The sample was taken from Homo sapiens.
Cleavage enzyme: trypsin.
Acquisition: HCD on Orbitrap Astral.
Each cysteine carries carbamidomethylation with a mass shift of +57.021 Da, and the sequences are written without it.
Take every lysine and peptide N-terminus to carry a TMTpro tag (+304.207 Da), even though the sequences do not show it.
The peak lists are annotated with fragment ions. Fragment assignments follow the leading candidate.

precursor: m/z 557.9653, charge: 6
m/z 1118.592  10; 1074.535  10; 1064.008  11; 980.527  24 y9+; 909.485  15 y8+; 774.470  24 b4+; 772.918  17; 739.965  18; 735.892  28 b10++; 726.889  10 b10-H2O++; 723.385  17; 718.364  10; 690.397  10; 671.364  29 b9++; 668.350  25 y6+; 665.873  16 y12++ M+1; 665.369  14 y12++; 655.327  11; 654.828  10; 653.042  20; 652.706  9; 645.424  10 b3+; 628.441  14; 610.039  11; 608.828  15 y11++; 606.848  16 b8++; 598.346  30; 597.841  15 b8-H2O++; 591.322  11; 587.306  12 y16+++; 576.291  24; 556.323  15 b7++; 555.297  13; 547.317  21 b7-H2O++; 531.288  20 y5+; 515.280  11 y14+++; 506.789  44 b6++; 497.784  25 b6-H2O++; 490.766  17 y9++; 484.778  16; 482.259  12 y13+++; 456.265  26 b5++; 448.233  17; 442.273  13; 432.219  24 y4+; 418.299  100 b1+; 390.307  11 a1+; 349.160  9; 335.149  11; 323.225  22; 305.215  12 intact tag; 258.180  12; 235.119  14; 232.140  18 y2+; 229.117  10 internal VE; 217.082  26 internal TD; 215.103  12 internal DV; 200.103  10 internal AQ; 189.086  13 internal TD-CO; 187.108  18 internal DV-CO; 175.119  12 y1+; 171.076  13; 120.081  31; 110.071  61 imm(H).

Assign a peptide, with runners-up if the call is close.
LQVEHTVTEEITDVDLVHAQIHVAEGR
Confidence: secure

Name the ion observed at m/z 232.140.
At m/z 232.140 the ion is y2+, which denotes the last 2 residues (GR), charge 1+.

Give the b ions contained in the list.
b1, b3, b4, b5, b6, b7, b8, b9 and b10.

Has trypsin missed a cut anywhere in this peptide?
Count: 0.

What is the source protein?
Pyruvate carboxylase, mitochondrial (PC, P11498), residues 329 to 355.